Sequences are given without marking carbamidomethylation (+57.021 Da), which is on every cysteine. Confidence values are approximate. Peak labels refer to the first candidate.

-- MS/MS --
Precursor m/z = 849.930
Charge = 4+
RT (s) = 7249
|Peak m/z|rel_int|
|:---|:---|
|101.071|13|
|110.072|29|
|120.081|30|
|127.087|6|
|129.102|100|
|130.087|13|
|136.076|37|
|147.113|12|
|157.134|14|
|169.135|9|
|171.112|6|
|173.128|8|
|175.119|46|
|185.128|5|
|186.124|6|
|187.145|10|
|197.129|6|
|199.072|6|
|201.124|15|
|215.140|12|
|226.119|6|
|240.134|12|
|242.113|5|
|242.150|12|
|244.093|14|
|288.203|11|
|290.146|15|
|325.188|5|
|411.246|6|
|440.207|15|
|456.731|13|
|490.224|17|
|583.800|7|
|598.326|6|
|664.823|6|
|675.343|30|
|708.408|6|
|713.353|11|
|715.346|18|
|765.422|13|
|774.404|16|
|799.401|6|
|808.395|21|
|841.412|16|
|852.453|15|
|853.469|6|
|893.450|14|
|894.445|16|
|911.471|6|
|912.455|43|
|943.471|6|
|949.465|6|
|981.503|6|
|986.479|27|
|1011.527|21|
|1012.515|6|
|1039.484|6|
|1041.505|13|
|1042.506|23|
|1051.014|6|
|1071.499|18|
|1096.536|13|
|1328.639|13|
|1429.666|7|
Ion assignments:
- imm(Q), 101.071
- imm(H), 110.072
- b2-H2O++, 120.081
- int(AV), 171.112
- int(LS-CO), 173.128
- y1, 175.119
- int(GK), 186.124
- int(TL-CO), 187.145
- int(TL-H2O), 197.129
- int(LS), 201.124
- int(TL), 215.140
- b2-NH3, 240.134
- int(LQ), 242.150
- int(DQ), 244.093
- y2, 290.146
- b8++, 456.731
- y4, 490.224
- b11-NH3++, 583.800
- b5, 598.326
- y12++, 664.823
- y6, 675.343
- b6, 713.353
- y13++, 715.346
- y7, 774.404
- y15++, 808.395
- b7, 841.412
- y17++, 893.450
- b8-H2O, 894.445
- y8, 911.471
- b8, 912.455
- y18-NH3++, 949.465
- y19++, 986.479
- b9, 1011.527
- y20-H2O++, 1041.505
- y9, 1071.499
- y12, 1328.639
Peptide call: KQQNVDQAVATLQGEGLSVTGTVCHVGKAEDR picked at isotope +1 (moderate); alternatively KQQNVDQAVATLQ(deam)GEGLSVTGTVCHVGKAEDR (very low)
Observed mass: 3395.691 Da (M+1 peak)

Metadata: The sample comes from Homo sapiens. Experimental condition: material: primary fibroblasts; treatment: untreated control; extract: nuclear protein fraction; method: LC-MS/MS Q Exactive, data-dependent, label-free. Proteolysis: trypsin. Fragment ions were generated by HCD.